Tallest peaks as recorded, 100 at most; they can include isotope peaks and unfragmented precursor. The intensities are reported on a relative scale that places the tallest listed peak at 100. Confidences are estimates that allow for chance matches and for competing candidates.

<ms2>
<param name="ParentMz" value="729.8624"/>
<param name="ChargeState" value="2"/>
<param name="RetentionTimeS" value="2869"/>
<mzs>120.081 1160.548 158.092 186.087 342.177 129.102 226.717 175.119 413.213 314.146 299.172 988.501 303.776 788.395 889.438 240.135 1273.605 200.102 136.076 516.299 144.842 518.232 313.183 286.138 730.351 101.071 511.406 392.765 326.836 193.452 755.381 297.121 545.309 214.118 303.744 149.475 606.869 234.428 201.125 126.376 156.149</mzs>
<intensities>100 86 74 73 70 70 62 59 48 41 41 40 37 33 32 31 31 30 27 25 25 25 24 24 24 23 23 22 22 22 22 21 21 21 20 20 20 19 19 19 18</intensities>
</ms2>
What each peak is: 175.119 -> y(1)+ +R | 545.309 -> y(4)+ +LQE | 788.395 -> y(6)+ +NE | 889.438 -> y(7)+ +T | 988.501 -> y(8)+ +V | 1160.548 -> y(10)+ +GD | 186.087 -> b(2)+ +NA | 299.172 -> b(3)+ +L | 158.092 -> a(2)+ | 286.138 -> internal LGD | 101.071 -> imm Q
Leading candidate: NALGDVTNELQER
Match probability: 99%
Elemental formula: C59H99N19O24
Calculated monoisotopic mass: 1457.7110 Da
Explained intensity: 35%
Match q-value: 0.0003
Observed mass: 1457.710 Da

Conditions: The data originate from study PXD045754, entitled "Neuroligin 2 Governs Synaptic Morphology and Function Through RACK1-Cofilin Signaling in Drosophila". The sample comes from Drosophila melanogaster. Conditions of this sample: extract: affinity pull-down. Proteins were proteolysed with trypsin. Data were collected with HCD fragmentation on Q Exactive.